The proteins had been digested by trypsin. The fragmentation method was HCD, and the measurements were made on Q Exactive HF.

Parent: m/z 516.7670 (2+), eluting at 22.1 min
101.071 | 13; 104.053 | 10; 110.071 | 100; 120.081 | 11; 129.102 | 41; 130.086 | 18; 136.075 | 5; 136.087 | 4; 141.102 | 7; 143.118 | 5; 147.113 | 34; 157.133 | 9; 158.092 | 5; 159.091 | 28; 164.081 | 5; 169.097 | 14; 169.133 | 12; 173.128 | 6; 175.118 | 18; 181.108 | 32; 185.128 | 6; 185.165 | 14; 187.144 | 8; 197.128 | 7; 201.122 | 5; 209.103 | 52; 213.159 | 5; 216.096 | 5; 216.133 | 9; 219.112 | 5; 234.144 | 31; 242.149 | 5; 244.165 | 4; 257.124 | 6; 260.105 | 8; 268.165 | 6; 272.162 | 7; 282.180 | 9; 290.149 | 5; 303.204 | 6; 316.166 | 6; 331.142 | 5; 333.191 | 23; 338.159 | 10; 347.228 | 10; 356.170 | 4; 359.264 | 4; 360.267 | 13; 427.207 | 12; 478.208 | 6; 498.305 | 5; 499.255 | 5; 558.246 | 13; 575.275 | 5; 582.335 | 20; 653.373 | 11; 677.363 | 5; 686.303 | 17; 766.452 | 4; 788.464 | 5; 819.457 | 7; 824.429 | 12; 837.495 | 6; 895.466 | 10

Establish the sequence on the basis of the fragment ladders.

The neutral mass is 1031.519 Da for the 2+ precursor at m/z 516.7670.

y series | from C-terminus | start H2O + H+ (19.018):
y1 147.113: +128.095 = K
y2 234.144: +87.031 = S
y3 347.228: +113.084 = L/I
y? 677.363: +330.135 = a gap (residues unknown)
y? 824.429: +147.066 = F
y? 895.466: +71.037 = A
The whole peptide (MH+) lies 137.06 above the last y ion, matching H

b series, read from the N-terminus, starting from a proton (1.007):
b2 209.103: +208.096 = possibly A + H
b3 356.170: +147.067 = F
b4 427.207: +71.037 = A
b5 558.246: +131.039 = M
b6 686.303: +128.057 = Q
Remaining mass between the last b ion and MH+ - H2O: 328.21 = a gap (residues unknown)

The match is the peptide HAFAMQISK. Its calculated mass is 1031.522 Da. The masses do not tell L from I, so that choice is not read from the ladders.

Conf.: 99%
Explained peaks: 147.113 = y1+ | 234.144 = y2+ | 347.228 = y3+ | 677.363 = y6+ | 824.429 = y7+ | 895.466 = y8+ | 209.103 = b2+ | 356.170 = b3+ | 427.207 = b4+ | 558.246 = b5+ | 686.303 = b6+ | 129.102 = y1-H2O+ | 130.086 = y1-NH3+ | 216.133 = y2-H2O+ | 338.159 = b3-H2O+ | 181.108 = a2+ | 173.128 = internal IS-CO | 201.122 = internal IS | 219.112 = internal AF | 242.149 = internal QI | 260.105 = internal MQ | 290.149 = internal AFA | 331.142 = internal AMQ | 478.208 = internal FAMQ | 101.071 = Imm-Q | 104.053 = Imm-M | 110.071 = Imm-H | 120.081 = Imm-F